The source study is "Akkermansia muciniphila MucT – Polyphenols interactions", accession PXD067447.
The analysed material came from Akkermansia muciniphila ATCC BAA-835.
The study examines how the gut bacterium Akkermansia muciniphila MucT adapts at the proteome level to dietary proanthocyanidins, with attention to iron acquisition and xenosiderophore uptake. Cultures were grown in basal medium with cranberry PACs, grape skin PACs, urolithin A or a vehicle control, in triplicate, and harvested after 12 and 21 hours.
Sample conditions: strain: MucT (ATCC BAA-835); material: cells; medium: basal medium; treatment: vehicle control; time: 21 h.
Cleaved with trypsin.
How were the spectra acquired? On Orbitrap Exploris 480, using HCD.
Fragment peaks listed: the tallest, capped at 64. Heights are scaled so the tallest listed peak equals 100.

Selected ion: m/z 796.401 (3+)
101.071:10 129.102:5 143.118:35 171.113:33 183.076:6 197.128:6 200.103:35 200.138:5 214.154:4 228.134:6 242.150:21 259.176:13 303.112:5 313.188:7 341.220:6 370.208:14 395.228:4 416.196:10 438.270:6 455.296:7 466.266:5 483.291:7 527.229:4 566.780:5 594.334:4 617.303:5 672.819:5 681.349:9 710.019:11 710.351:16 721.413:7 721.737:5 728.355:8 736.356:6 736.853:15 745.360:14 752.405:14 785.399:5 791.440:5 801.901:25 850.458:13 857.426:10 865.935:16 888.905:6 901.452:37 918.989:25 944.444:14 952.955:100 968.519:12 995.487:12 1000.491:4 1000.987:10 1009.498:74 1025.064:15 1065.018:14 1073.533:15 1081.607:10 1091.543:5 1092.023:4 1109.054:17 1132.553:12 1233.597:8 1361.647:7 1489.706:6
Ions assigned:
594.334	y5
752.405	y7 +AS
995.487	y9 +QD
1132.553	y10 +H
566.780	y10(2+)
1233.597	y11 +T
617.303	y11(2+)
1361.647	y12 +Q
1489.706	y13 +Q
745.360	y13(2+)
801.901	y14(2+) +I
865.935	y15(2+) +Q
901.452	y16(2+) +A
952.955	y17(2+) +C
1009.498	y18(2+) +L
1073.533	y19(2+) +Q
1109.054	y20(2+) +A
171.113	b2 +GL
242.150	b3 +A
370.208	b4 +Q
483.291	b5 +L
785.399	b8 +CAQ
129.102	y1-18
672.819	y12-17(2+)
736.356	y13-18(2+)
736.853	y13-17(2+)
857.426	y15-17(2+)
944.444	y17-17(2+)
1000.491	y18-18(2+)
1000.987	y18-17(2+)
1065.018	y19-17(2+)
466.266	b5-17
143.118	a2
214.154	a3
455.296	a5
200.103	internal-AQ
303.112	internal-CAQ
313.188	internal-LAQ
416.196	internal-AQLC
101.071	imm. Q
Best candidate: GLAQLCAQIQQTHQDASGSFRK [almost certain]
Molecular formula: C100H163N33O33S
Monoisotopic mass: 2386.1812 Da
Bond coverage: 14 of 21
From protein: RNA polymerase sigma factor SigA (sigA, B2UM02)
Location: 322-343
Order not shown by the fragments: G1-L2, Q14-D15, A16-S17, G18-K22